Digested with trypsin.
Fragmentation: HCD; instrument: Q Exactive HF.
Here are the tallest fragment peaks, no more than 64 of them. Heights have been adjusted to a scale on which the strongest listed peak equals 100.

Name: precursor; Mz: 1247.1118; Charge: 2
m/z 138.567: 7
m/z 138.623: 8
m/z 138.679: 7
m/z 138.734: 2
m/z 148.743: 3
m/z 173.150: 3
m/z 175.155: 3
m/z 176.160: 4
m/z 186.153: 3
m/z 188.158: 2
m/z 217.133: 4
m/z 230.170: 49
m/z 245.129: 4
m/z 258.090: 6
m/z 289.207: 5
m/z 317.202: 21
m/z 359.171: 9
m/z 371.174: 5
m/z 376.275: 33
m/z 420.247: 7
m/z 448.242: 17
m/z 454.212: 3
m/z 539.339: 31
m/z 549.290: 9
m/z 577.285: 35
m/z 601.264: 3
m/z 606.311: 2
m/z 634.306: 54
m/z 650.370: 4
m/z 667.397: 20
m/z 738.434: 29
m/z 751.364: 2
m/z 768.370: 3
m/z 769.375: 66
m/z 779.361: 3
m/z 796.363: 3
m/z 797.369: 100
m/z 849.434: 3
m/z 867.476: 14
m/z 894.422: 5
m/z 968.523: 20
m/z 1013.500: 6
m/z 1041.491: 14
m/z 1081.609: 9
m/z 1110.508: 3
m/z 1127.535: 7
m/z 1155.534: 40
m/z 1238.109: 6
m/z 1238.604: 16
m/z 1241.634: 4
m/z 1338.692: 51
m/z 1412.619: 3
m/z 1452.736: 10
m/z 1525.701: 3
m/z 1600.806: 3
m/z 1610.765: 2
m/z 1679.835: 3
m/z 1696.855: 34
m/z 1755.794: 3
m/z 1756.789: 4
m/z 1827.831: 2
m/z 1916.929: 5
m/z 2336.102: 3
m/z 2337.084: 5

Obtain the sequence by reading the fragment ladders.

Precursor m/z 1247.1118, charge 2+, neutral mass 2492.209 Da.

Here is the y series, read from the C-terminus and starting from water plus a proton (19.018):
y1 376.275: +357.257 = K(+229.16)
y2 539.339: +163.064 = Y
y3 667.397: +128.058 = Q
y4 738.434: +71.037 = A
y5 867.476: +129.042 = E
y6 968.523: +101.047 = T
y7 1081.609: +113.086 = L/I
y8 1241.634: +160.025 = C(+57.02)
y9 1338.692: +97.058 = P
y10 1452.736: +114.044 = N
y12 1696.855: +244.119 = a gap that may be F + P, or L/I + M (this step gives no order)
y14 1916.929: +220.074 = a gap that may be G + Y (this step gives no order)
MH+ - last y ion: 576.29 = an open gap

For the b series, read from the N-terminus and start from a proton (1.007):
b1 317.202: +316.195 = S with the terminal +229.16
b2 448.242: +131.040 = M
b3 577.285: +129.043 = E
b4 634.306: +57.021 = G
b5 797.369: +163.063 = Y
b6 894.422: +97.053 = P
b7 1041.491: +147.069 = F
b8 1155.534: +114.043 = N
b10 1412.619: +257.085 = a gap that may be C(+57.02) + P, or E + Q (this step gives no order)
b11 1525.701: +113.082 = L/I
b13 1755.794: +230.093 = a gap that may be E + T, or M + V (this step gives no order)

The spectrum matches (+229.16)-SMEGYPFNPC(+57.02)LTEAQYK(+229.16), whose calculated mass is 2492.212 Da. Caveat: nothing in these steps tells L from I.

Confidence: almost certain, 99%
Labelled peaks: 217.133 is internal PF-CO, 230.170 is intact tag, 245.129 is internal PF, 258.090 is internal PC(+57.02), 289.207 is a1, 317.202 is b1, 359.171 is internal PFN, 371.174 is internal PC(+57.02)L, 376.275 is y1, 420.247 is a2, 448.242 is b2, 539.339 is y2, 549.290 is a3, 577.285 is b3, 601.264 is internal PC(+57.02)LTE, 606.311 is a4, 634.306 is b4, 650.370 is y3-NH3, 667.397 is y3, 738.434 is y4, 769.375 is a5, 779.361 is b5-H2O, 797.369 is b5, 867.476 is y5, 894.422 is b6, 968.523 is y6, 1013.500 is a7, 1041.491 is b7, 1081.609 is y7, 1127.535 is a8, 1155.534 is b8, 1238.109 is parent-H2O++, 1238.604 is parent-NH3++, 1241.634 is y8, 1338.692 is y9, 1412.619 is b10, 1452.736 is y10, 1525.701 is b11, 1679.835 is y12-NH3, 1696.855 is y12, 1755.794 is b13, 1756.789 is b13 isotope, 1916.929 is y14